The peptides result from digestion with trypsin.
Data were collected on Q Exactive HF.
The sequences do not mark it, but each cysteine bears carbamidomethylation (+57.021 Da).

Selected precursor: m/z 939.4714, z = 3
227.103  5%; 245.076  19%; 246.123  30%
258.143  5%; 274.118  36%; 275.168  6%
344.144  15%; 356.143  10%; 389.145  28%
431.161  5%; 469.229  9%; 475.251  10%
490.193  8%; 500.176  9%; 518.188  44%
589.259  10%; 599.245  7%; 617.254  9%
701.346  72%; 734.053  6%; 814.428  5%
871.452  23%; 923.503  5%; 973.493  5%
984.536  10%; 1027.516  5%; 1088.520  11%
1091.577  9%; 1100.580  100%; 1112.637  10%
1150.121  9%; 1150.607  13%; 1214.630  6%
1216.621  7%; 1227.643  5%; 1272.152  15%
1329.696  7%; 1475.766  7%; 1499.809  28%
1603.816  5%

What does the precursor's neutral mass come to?
2815.392 Da, i.e. (m/z − 1.00728) × 3.

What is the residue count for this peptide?
A total of 24 residues.

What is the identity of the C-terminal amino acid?
That is lysine (K).

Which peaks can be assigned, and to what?
y2+ at 275.168, y4+ at 475.251, y6+ at 701.346, y7+ at 814.428, y8+ at 871.452, y9+ at 984.536, y10+ at 1112.637, y11+ at 1227.643, y13+ at 1475.766, y14+ at 1603.816, y19++ at 1100.580, y20++ at 1150.121, y21++ at 1214.630, y22++ at 1272.152, b2+ at 274.118, b3+ at 389.145, b4+ at 518.188, b5+ at 617.254, b16++ at 973.493, y2-NH3+ at 258.143, y19-H2O++ at 1091.577, b4-H2O+ at 500.176, b5-H2O+ at 599.245, a2+ at 246.123, a4+ at 490.193, a5+ at 589.259, internal PE at 227.103, internal DE at 245.076, internal DEV at 344.144, internal PEE at 356.143, internal PEEI at 469.229

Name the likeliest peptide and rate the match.
#1 SWDEVPEEIKQTFDKLGIPEAEQK (almost certain, 99%)

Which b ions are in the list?
b2, b3, b4, b5 and b16.